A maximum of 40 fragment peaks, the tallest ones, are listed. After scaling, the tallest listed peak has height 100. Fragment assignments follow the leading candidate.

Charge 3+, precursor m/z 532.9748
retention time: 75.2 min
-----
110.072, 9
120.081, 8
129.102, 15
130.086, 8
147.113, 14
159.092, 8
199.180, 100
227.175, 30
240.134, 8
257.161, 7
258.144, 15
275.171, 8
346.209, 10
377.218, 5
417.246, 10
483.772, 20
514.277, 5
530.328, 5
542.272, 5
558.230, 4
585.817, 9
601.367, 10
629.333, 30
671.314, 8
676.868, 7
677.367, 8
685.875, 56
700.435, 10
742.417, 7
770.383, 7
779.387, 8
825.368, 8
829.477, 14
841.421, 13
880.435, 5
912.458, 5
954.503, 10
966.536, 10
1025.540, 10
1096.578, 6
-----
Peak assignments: 147.113 [y1 +K], 275.171 [y2 +Q], 346.209 [y3 +A], 417.246 [y4 +A], 530.328 [y5 +L], 601.367 [y6 +A], 700.435 [y7 +V], 829.477 [y8 +E], 966.536 [y9 +H], 483.772 [y9++], 585.817 [y11++ +GF], 629.333 [y12++ +S], 685.875 [y13++ +L], 742.417 [y14++ +I], 227.175 [b2 +LI], 129.102 [y1-H2O], 130.086 [y1-NH3], 257.161 [y2-H2O], 258.144 [y2-NH3], 1096.578 [y10-NH3], 676.868 [y13-H2O++], 677.367 [y13-NH3++], 199.180 [a2], 110.072 [immonium H], 120.081 [immonium F]
Call: LILSGFHEVALAAQK (99%)
Modifications: none
Chemical formula: C74H121N19O20
Calculated mass: 1595.9035 Da
Share of listed intensity explained: 80%
Backbone bonds with an ion: 13 of 14
Order not shown by the fragments: G5-F6

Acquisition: Organism(s): Methylocystis hydrogenophila. Cell pellets lysed by sonication in 2% sodium deoxycholate with TCEP at 95 °C, alkylated with iodoacetamide, digested with LysC and trypsin, SDC removed with TFA, C18 desalted; label-free LC-MS/MS on Q Exactive. Cleaved with trypsin. Instrument for these spectra: Q Exactive.